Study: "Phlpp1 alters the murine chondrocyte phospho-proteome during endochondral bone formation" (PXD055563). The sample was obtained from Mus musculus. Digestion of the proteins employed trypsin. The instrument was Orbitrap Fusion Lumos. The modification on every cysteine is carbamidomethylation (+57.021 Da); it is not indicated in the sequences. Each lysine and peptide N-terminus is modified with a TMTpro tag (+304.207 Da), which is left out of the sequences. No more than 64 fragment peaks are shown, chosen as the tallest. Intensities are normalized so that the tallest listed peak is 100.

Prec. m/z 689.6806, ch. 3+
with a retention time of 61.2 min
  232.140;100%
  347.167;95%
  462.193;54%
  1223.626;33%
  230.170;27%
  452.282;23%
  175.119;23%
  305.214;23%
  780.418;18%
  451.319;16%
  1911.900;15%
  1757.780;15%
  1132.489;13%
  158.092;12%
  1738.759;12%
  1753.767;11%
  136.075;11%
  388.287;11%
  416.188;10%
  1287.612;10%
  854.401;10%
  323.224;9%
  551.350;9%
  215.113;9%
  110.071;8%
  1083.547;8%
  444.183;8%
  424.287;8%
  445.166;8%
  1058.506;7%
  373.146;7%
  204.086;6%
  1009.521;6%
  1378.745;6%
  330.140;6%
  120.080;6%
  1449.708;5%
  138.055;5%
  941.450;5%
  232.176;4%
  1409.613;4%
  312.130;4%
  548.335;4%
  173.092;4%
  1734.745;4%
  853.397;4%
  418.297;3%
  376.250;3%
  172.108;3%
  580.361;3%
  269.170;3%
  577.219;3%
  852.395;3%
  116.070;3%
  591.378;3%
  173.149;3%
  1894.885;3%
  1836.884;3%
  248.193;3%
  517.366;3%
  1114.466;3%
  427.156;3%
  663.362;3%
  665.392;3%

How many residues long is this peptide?
Residue count: 12.

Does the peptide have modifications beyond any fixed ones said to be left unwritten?
Yes, report deamidation on N9.

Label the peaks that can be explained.
232.140: y2; 347.167: y3; 462.193: y4; 452.282: b1; 175.119: y1; 305.214: whole tag; 780.418: b4; 158.092: y1-NH3; 136.075: Y immonium; 1287.612: y8; 551.350: b2; 215.113: y2-NH3; 444.183: y4-H2O; 424.287: a1; 445.166: y4-NH3; 1058.506: b6; 1009.521: y6; 330.140: y3-NH3; 120.080: F immonium; 548.335: DK internal; 577.219: y5; 663.362: DKD internal; 665.392: b3

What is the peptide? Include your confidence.
FVNDYDKDN[Deamidated]DGR
Confidence: 99%

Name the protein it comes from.
Reticulocalbin-2 (Rcn2, Q8BP92), residues 238 to 249.

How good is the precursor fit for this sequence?
The computed m/z is 689.6807; the error is therefore -0.1 ppm.